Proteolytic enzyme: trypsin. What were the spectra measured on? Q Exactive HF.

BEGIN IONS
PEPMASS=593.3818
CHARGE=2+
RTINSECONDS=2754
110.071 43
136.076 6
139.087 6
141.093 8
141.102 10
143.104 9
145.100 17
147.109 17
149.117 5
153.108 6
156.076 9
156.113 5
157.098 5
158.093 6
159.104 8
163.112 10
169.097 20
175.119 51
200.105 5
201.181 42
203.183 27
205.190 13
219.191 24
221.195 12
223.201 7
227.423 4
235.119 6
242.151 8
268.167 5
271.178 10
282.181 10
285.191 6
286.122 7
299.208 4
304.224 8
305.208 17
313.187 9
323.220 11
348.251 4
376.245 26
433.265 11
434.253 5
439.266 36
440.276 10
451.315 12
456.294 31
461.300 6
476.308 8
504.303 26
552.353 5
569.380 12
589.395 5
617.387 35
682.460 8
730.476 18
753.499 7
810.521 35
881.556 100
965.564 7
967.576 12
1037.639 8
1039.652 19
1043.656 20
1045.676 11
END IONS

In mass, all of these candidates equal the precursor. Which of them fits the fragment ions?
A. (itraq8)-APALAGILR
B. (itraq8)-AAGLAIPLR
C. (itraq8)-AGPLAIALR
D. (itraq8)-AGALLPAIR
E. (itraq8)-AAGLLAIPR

Choice D ((itraq8)-AGALLPAIR). How many b and y ions match? 3 for A, 8 for B, 5 for C, 12 for D and 10 for E.

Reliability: very high
Fragment annotation: 158.093 [y1-NH3], 175.119 [y1], 242.151 [int. GAL], 271.178 [y2-NH3], 282.181 [int. LPA], 285.191 [y5^2], 348.251 [a1], 376.245 [b1], 433.265 [b2], 439.266 [y4-NH3], 456.294 [y4], 476.308 [a3], 504.303 [b3], 552.353 [y5-NH3], 569.380 [y5], 589.395 [a4], 617.387 [b4], 682.460 [y6], 730.476 [b5], 753.499 [y7], 810.521 [y8]